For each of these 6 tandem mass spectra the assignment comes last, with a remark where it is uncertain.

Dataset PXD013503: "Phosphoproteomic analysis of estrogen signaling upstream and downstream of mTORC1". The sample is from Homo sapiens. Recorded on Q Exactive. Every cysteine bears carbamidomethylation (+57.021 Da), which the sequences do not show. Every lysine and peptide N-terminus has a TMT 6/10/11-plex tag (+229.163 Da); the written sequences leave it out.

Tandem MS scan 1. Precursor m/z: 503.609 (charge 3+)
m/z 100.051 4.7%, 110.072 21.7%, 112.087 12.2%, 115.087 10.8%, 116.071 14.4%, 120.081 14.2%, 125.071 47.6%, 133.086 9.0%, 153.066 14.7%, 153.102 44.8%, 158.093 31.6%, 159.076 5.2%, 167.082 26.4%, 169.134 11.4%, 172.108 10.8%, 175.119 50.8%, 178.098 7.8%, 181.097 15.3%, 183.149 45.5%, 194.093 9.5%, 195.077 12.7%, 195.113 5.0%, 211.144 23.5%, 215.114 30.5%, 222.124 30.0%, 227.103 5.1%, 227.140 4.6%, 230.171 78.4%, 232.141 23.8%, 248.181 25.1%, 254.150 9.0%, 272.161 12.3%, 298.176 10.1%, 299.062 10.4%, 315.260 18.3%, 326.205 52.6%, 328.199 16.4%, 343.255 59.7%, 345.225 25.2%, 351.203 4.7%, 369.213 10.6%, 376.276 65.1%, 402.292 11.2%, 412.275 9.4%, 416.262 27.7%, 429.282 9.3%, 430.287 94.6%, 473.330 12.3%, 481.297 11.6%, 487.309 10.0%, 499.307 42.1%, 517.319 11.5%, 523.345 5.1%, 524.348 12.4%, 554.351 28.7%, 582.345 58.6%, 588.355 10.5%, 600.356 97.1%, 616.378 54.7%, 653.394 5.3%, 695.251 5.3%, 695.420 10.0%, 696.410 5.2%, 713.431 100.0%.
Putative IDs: unassigned

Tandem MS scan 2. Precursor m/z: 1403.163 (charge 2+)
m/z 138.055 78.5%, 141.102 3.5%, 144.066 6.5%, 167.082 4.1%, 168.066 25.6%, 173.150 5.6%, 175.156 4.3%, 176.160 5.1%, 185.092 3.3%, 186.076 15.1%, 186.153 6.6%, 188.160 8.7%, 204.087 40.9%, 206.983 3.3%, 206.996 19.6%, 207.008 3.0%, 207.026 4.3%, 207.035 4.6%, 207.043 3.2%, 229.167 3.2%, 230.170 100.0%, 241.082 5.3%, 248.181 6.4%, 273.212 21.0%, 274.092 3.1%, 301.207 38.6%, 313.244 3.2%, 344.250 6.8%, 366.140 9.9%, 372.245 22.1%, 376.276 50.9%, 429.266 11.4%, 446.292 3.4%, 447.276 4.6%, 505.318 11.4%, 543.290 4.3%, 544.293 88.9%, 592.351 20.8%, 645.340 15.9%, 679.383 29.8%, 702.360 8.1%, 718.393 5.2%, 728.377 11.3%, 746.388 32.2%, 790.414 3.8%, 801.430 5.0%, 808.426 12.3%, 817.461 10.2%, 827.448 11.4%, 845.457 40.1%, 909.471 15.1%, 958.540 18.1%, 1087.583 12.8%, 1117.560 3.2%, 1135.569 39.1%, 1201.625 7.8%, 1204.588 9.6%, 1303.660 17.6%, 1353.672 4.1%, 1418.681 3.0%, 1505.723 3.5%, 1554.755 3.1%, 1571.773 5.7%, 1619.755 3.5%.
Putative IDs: unassigned

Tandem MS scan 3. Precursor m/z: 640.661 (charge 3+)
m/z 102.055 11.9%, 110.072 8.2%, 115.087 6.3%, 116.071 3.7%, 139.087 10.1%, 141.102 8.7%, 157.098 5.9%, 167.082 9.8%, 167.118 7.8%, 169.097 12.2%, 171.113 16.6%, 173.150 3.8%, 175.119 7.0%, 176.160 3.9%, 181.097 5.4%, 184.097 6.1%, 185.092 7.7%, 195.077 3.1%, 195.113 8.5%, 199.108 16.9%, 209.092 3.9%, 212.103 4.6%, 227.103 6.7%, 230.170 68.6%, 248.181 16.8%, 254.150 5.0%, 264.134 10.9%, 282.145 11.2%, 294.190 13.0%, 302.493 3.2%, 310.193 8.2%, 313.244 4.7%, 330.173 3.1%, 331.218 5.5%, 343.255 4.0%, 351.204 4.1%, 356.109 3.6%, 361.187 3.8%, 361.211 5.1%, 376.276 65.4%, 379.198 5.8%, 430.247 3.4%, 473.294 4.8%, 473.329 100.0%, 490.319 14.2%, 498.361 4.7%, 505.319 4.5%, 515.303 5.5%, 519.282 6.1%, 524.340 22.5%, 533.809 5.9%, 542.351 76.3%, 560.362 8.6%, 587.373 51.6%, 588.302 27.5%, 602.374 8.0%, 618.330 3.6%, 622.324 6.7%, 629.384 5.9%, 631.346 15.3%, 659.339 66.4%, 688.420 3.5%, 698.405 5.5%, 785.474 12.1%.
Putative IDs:
  MTGS(+79.97)APPPSPTPNK, 90%
  MTGSAPPPS(+79.97)PTPNK, 5%
Positional isomers that this scan does not fully resolve.
Fragment ions for the leading candidate: 230.170 intact tag | 659.339 b5-H3PO4+ | 376.276 y1+ | 587.373 y3+ | 588.302 b4-H3PO4+ | 490.319 y2+ | 294.190 y3++ | 785.474 y5+ | 282.145 int. PPS | 264.134 int. PPS-H2O | 519.282 b3+ | 533.809 y8++ | 379.198 int. PPPS | 361.211 b1+ | 473.294 y2-NH3+ | 688.420 y4+

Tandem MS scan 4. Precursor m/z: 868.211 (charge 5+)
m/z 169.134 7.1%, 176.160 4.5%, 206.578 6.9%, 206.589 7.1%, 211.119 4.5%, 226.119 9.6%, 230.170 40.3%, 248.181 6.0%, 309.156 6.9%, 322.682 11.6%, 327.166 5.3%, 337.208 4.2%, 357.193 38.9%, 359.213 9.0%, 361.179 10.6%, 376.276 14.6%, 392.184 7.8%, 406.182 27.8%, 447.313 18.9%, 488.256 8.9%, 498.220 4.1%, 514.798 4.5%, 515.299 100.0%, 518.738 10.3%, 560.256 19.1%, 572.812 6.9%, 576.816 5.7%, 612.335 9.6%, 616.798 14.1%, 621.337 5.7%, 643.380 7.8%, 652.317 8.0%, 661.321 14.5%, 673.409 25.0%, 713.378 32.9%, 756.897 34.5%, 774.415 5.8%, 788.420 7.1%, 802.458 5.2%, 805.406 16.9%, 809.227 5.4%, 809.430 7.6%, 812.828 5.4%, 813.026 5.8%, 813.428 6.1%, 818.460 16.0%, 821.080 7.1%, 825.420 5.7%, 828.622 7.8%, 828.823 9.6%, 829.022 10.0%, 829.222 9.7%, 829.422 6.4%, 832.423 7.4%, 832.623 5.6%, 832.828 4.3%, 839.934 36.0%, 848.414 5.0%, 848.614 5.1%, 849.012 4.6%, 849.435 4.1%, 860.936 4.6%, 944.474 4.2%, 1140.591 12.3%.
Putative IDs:
  EERS(+79.97)PQTLAPVGEDAMKT(+79.97)PS(+79.97)PAAEDAREPEAK as its M+2 isotope, 95%
Fragment ions: 515.299 y7++ | 230.170 intact tag | 357.193 b4-H3PO4++ | 839.934 y14-H3PO4++ | 756.897 y12++ | 713.378 b4-H3PO4+ | 406.182 b4++ | 673.409 y4+ | 560.256 b7-H2O++ | 447.313 y2+ | 376.276 y1+ | 661.321 b9++ | 616.798 b8-H2O++ | 322.682 b3++ | 518.738 b6++ | 612.335 b9-H3PO4++ | 226.119 int. PQ | 359.213 b1+ | 488.256 b2+ | 652.317 b9-H2O++ | 309.156 int. PQT-H2O | 572.812 y8++ | 576.816 b8-H3PO4++ | 327.166 int. PQT | 802.458 y5+ | 860.936 b14-H3PO4++ | 337.208 y4++ | 498.220 int. PVGED

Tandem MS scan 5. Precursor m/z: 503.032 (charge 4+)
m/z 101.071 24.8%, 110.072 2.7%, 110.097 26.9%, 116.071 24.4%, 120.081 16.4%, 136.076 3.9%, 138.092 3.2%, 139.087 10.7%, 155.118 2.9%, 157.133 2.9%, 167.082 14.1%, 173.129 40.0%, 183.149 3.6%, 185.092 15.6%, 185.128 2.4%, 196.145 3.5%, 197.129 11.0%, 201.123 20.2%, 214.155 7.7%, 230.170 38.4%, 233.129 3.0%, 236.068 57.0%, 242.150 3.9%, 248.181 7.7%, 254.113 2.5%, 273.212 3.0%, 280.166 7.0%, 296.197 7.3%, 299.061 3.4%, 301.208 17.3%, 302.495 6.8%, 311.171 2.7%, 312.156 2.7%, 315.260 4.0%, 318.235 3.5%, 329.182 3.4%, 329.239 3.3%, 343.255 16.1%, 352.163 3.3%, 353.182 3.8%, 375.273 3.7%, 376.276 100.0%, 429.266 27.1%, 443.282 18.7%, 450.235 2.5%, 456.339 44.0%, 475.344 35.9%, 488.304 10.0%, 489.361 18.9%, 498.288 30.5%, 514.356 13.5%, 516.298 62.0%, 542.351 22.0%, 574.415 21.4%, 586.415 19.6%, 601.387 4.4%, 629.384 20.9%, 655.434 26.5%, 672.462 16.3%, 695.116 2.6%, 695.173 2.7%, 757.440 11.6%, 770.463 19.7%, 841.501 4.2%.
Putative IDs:
  AQSLQLSLADS(+79.97)PLK, 98%
Fragment ions: 376.276 y1+ | 516.298 b3+ | 230.170 intact tag | 498.288 b3-H2O+ | 429.266 b2+ | 655.434 y4-H3PO4+ | 101.071 immonium Q | 629.384 b4+ | 770.463 y5-H3PO4+ | 586.415 y3+ | 489.361 y2+ | 301.208 b1+ | 757.440 b5+ | 488.304 a3+ | 601.387 a4+ | 841.501 y6-H3PO4+ | 329.182 int. QSL | 273.212 a1+ | 311.171 int. QSL-H2O

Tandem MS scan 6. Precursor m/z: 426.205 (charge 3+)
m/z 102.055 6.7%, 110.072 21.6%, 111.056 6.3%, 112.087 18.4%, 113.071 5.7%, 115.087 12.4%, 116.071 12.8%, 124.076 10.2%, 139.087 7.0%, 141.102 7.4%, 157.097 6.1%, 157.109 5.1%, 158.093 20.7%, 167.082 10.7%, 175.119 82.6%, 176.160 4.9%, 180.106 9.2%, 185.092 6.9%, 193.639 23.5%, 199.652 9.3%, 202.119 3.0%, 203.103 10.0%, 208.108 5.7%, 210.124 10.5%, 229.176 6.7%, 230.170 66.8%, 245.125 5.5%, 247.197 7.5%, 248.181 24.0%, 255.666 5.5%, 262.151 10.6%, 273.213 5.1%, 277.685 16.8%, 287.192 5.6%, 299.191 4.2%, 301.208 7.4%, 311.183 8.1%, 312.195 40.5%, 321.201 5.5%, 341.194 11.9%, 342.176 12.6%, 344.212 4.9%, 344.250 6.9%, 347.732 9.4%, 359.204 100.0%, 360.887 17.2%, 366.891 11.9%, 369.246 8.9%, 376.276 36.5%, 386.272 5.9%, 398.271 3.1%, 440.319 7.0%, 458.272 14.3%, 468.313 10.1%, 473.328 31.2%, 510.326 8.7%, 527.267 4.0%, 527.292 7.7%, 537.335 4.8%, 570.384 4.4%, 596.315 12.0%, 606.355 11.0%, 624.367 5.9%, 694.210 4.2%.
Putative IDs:
  RVS(+79.97)S(+79.97)VPSR, 99%
Fragment ions: 359.204 y3+ | 175.119 y1+ | 230.170 intact tag | 193.639 b1++ | 158.093 y1-NH3+ | 112.087 immonium R-NH3 | 277.685 b3-H3PO4++ | 458.272 y4+ | 342.176 y3-NH3+ | 341.194 y3-H2O+ | 262.151 y2+ | 468.313 b2-NH3+ | 180.106 y3++ | 527.292 y5-H3PO4+ | 386.272 b1+ | 245.125 y2-NH3+ | 157.109 y1-H2O+